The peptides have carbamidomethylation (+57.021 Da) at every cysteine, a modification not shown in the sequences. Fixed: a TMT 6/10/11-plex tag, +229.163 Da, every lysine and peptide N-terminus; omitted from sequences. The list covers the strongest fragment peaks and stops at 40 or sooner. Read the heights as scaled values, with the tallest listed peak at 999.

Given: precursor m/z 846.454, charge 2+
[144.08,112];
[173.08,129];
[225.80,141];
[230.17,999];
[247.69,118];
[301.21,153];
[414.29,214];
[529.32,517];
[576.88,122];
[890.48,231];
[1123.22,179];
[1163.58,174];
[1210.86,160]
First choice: ALDLCPSDTNK
ID confidence: 75%
Alternative assignments: anything else 25%
Interpreted peaks: 230.17 is intact tag | 301.21 is b1 | 414.29 is b2 | 529.32 is b3 | 890.48 is y6 | 1163.58 is y8

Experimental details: In terms of species, the sample is from Homo sapiens. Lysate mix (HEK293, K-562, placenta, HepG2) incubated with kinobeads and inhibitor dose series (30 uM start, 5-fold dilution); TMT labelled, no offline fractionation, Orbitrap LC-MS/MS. Sample conditions: material: lysate mix of HEK293, K-562, HepG2 cells and placenta; method: kinobeads pull-down, TMT labelled. The proteins were cleaved with trypsin.